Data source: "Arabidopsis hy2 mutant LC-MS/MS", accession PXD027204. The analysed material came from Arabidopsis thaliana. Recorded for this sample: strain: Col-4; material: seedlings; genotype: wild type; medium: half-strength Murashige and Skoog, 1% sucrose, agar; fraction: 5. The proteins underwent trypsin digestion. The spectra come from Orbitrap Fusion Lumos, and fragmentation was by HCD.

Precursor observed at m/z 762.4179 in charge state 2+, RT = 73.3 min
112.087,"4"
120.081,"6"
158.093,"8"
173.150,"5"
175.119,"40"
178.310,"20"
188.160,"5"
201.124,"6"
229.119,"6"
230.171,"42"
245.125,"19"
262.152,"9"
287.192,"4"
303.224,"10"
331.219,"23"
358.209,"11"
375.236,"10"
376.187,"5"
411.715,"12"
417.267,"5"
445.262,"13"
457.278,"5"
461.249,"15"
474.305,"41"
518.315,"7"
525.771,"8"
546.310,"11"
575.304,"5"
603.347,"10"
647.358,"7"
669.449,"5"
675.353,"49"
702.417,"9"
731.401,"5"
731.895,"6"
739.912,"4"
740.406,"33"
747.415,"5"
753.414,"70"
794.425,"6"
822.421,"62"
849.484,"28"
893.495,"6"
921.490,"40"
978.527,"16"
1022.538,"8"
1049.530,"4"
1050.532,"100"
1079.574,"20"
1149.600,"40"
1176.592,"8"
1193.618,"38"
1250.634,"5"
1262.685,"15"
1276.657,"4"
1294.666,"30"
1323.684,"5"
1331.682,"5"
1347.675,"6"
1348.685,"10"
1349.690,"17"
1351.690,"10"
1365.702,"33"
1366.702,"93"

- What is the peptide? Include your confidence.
  [TMT6plex]-TNTEFVEVLSR
Posterior probability: 99%

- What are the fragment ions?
  112.087 [imm. R-NH3] | 120.081 [imm. F] | 158.093 [y1-NH3+] | 175.119 [y1+] | 201.124 [int(LS)] | 229.119 [int(VE)] | 230.171 [cleaved tag] | 245.125 [y2-NH3+] | 262.152 [y2+] | 303.224 [a1+] | 331.219 [b1+] | 358.209 [y3-NH3+] | 375.236 [y3+] | 376.187 [int(EFV)] | 417.267 [a2+] | 445.262 [b2+] | 457.278 [y4-NH3+] | 474.305 [y4+] | 518.315 [a3+] | 546.310 [b3+] | 603.347 [y5+] | 647.358 [a4+] | 675.353 [b4+] | 702.417 [y6+] | 753.414 [precursor-H2O++] | 794.425 [a5+] | 822.421 [b5+] | 849.484 [y7+] | 893.495 [a6+] | 921.490 [b6+] | 978.527 [y8+] | 1022.538 [a7+] | 1050.532 [b7+] | 1079.574 [y9+] | 1149.600 [b8+] | 1176.592 [y10-NH3+] | 1193.618 [y10+] | 1262.685 [b9+]

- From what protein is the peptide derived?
  Diaminopimelate epimerase, chloroplastic (DAPF, Q9LFG2), residues 277 to 287 (shared; other genes: 3).

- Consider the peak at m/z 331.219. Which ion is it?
  You are looking at b1+ at m/z 331.219, which corresponds to the first residue (T), charge 1+.

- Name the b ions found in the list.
  b1, b2, b3, b4, b5, b6, b7, b8 and b9.

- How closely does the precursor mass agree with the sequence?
  The computed m/z is 762.4170; the error is therefore +1.2 ppm.